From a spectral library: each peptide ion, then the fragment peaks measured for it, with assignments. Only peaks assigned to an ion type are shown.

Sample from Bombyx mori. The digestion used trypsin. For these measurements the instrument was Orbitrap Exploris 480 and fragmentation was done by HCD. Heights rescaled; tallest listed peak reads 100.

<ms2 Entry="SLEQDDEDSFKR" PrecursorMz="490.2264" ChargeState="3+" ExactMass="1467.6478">
<peak_mz>158.093 173.130 175.120 185.057 201.125 203.067 217.084 227.067 231.063 240.100 245.078 258.109 269.163 286.189 303.216 326.675 342.096 360.106 382.194 391.197 448.711 450.288 506.225 537.319 561.252 561.745 625.770 652.346 763.382 764.364 781.392 896.416 1011.445</peak_mz>
<y>3 100 25 2 16 3 3 2 3 14 4 3 3 2 6 2 3 3 5 3 4 5 4 16 4 8 5 14 3 2 10 9 18</y>
<annotation>"y1-NH3" "a2" "y1" "int. DS-H2O" "b2" "int. DS" "int. DE-CO" "int. DE-H2O" "int. DD" "int. EQ-H2O" "int. DE" "int. EQ" "y4^2+" "y2-NH3" "y2" "y5^2+" "int. DDE-H2O" "int. DDE" "y6-H2O^2+" "y6^2+" "y7^2+" "y3" "y8^2+" "y4" "y9-H2O^2+" "y9-NH3^2+" "y10-H2O^2+" "y5" "y6-H2O" "y6-NH3" "y6" "y7" "y8"</annotation>
</ms2>
Match probability: 0.99

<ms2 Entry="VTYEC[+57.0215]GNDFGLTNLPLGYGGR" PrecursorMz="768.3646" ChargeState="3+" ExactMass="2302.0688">
<peak_mz>171.114 173.130 175.120 183.116 183.150 200.141 201.125 211.145 228.136 237.126 265.120 268.168 289.164 293.115 346.181 360.198 447.133 452.230 493.235 509.252 622.337 702.365 719.389 832.478 929.495 939.359 946.520 1030.547 1047.567 1126.422 1143.440 1200.651 1217.672</peak_mz>
<y>3 6 11 3 11 4 8 6 3 4 4 3 7 4 5 10 4 4 3 18 11 5 100 8 3 7 13 4 12 3 7 3 3</y>
<annotation>"int. GL" "a2" "y1" "b2-H2O" "int. LP-CO" "int. NL-CO" "b2" "int. LP" "int. NL" "int. TY-CO" "int. TY" "int. PLG" "y3" "int. YE" "b3-H2O" "y7^2+" "int. C[+57.0215]GND" "y4" "b4" "y5" "y6" "y7-NH3" "y7" "y8" "y9-NH3" "b8" "y9" "y10-NH3" "y10" "b10-NH3" "b10" "y12-NH3" "y12"</annotation>
</ms2>
Match probability: 0.99

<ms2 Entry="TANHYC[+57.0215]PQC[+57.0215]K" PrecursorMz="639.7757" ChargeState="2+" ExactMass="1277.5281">
<peak_mz>133.044 136.076 145.098 147.114 173.094 289.135 307.146 386.150 396.200 418.180 424.197 532.259 553.736 559.270 587.269 692.290 719.295 730.271 747.293 855.347 972.397 992.420</peak_mz>
<y>30 20 39 51 27 11 95 18 38 16 28 100 24 22 30 37 14 20 63 48 24 23</y>
<annotation>"immonium C(cam)" "immonium Y" "a2" "y1" "b2" "y2-H2O" "y2" "int. C[+57.0215]PQ" "a4" "y3-NH3" "b4" "y4" "y8^2+" "a5" "b5" "y5" "a6" "b6-NH3" "b6" "y6" "b8" "y7"</annotation>
</ms2>
Match probability: 0.99